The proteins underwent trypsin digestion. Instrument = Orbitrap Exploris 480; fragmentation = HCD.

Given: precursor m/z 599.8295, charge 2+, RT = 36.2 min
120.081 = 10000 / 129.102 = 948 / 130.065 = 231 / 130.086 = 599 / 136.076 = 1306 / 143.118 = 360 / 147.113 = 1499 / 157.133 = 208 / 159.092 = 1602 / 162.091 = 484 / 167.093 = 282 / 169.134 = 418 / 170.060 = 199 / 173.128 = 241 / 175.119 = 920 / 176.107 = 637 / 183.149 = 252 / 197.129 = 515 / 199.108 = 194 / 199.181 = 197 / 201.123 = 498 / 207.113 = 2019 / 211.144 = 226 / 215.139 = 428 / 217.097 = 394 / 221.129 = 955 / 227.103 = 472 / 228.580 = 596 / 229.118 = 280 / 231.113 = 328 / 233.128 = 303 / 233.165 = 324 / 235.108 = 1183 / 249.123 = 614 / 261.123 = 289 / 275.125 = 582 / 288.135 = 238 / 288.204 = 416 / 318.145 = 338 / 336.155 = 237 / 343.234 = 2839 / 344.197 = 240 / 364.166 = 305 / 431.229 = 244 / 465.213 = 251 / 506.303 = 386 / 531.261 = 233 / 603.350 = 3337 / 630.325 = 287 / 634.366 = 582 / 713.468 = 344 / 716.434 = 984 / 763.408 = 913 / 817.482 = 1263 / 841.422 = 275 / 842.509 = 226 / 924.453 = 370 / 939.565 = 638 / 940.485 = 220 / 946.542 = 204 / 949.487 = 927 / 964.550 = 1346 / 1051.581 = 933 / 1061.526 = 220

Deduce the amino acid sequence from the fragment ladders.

With m/z 599.8295 and charge 2+, the precursor has a neutral mass of 1197.644 Da.

Start at 19.018 (water plus a proton) and follow the y series from the C-terminus:
y1 147.113: +128.095 = K
y3 343.234: +196.121 = tentatively P + V, order unknown
y5 603.350: +260.116 = tentatively L/I + M(+15.99), or P + Y, order unknown
y6 716.434: +113.084 = L/I
y7 817.482: +101.048 = T
y8 964.550: +147.068 = F
y9 1051.581: +87.031 = S
How far from the last y ion to MH+? 147.07 = F

Result: FSFTL(260.116 Da)(196.121 Da)K, incomplete where a mass is shown. I and L are not distinguished.

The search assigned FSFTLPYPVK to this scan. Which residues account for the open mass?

Gap 260.116 -> PY (260.116)
Gap 196.121 -> PV (196.121)
Whole peptide: calculated 1197.643 Da, measured 1197.644.

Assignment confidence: near certain
Annotation: immonium F (120.081), y5 (603.350), y3 (343.234), a2 (207.113), y1 (147.113), y8 (964.550), immonium Y (136.076), y7 (817.482), b2 (235.108), y6 (716.434), internal FT-CO (221.129), y1-H2O (129.102), y9 (1051.581), internal FT (249.123), y1-NH3 (130.086), internal PV (197.129), internal TL (215.139), internal PV-CO (169.134), b2-H2O (217.097), internal SFT-H2O (318.145), internal FT-H2O (231.113), b3-H2O (364.166), internal PY-CO (233.128), internal PY (261.123), internal LP-CO (183.149), b4-H2O (465.213), internal SFT (336.155), internal LP (211.144), y8-H2O (946.542)